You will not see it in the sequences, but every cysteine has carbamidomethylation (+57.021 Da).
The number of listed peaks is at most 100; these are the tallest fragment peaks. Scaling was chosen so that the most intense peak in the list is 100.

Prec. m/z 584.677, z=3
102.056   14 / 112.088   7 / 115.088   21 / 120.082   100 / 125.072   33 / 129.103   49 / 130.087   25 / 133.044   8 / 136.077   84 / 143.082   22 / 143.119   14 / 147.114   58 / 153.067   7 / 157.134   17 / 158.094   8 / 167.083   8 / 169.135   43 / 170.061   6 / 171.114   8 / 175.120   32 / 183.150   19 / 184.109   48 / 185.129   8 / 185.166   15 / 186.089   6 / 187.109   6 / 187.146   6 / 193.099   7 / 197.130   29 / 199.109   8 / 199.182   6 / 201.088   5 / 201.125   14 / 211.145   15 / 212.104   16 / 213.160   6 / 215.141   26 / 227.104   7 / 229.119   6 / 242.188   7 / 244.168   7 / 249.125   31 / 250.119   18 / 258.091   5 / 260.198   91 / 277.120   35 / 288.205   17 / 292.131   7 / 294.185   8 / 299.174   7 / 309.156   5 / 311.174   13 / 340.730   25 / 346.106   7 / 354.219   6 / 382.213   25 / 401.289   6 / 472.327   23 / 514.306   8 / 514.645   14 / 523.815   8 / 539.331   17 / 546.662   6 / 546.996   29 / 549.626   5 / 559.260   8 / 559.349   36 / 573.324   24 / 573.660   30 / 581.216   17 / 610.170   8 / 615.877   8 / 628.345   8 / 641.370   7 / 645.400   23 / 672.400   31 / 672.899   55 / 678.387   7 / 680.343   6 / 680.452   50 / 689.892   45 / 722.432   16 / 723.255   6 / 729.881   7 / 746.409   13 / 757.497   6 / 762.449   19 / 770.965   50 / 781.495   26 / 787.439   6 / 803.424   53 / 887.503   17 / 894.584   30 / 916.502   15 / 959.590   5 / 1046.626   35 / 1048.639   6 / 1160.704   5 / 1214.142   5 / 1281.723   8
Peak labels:
  147.114 y1
  260.198 y2
  757.497 y6
  959.590 y8
  1046.626 y9
  523.815 y9^2
  615.877 y11^2
  672.899 y12^2
  722.432 y13^2
  770.965 y14^2
  546.662 y15^3
  212.104 b2
  309.156 b3
  129.103 y1-18
  130.087 y1-17
  242.188 y2-18
  514.306 y4-17
  762.449 y14-17^2
  292.131 b3-17
  184.109 a2
  294.185 internal PPV
  299.174 internal NAI
  311.174 internal PVN
  382.213 internal PVNA
  112.088 R-17 immonium
Top hit: NPPVNAISTTLLRDIK
Chance of being right: 99%
Other possibilities: none close
Mods: none | Molecular formula: C77H134N22O24 | Calculated mass: 1750.9941 Da | Share of listed intensity explained: 30% | From protein: Peroxisomal bifunctional enzyme (EHHADH, Q08426) | Organism: Homo sapiens | Neutral mass: 1751.009 Da | Order taken from the database: A6-I7, L11-D14

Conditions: The sample analysed here came from Homo sapiens. Sample conditions: method: Q Exactive, LC-MS/MS. Protease used: trypsin. Fragmentation by HCD.